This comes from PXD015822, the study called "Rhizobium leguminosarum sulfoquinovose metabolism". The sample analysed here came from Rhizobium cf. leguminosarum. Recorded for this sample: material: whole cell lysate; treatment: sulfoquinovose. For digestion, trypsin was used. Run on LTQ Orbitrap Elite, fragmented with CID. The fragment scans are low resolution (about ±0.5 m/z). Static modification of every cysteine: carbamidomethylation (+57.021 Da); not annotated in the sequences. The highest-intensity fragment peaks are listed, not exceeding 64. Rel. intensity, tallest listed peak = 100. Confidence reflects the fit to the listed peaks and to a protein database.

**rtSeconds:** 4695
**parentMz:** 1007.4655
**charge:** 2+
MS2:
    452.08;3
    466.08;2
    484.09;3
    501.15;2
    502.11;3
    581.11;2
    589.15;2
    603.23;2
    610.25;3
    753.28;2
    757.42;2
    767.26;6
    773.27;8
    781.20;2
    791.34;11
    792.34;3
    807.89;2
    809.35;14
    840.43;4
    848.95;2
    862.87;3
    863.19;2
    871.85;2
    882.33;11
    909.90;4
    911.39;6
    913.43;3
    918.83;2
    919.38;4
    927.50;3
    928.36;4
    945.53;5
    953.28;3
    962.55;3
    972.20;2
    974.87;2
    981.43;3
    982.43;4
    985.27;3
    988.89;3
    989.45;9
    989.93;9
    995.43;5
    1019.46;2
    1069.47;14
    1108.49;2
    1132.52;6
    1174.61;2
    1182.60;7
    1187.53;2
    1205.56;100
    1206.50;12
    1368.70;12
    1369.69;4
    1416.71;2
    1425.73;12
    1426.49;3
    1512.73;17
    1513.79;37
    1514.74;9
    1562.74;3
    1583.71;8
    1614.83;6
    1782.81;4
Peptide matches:
1. STEIASGYPLLDDAEGYGR 90%
Molecular formula: C87H132N22O33
Error: -8.1 ppm
Share of listed intensity explained: 56%
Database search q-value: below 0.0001
Measured neutral mass: 2012.916 Da
Fragment matches: [(452.08, "y4"), (502.11, "b5"), (581.11, "y5"), (589.15, "b6"), (603.23, "y11 2+"), (767.26, "y7"), (791.34, "b8-H2O"), (809.35, "b8"), (848.95, "y16 2+"), (882.33, "y8"), (913.43, "y17 2+"), (995.43, "y9"), (1019.46, "b10"), (1108.49, "y10"), (1132.52, "b11"), (1187.53, "y11-H2O"), (1205.56, "y11"), (1206.50, "y11 isotope"), (1368.70, "y12"), (1369.69, "y12 isotope"), (1425.73, "y13"), (1512.73, "y14"), (1562.74, "b15"), (1583.71, "y15"), (1782.81, "b17")]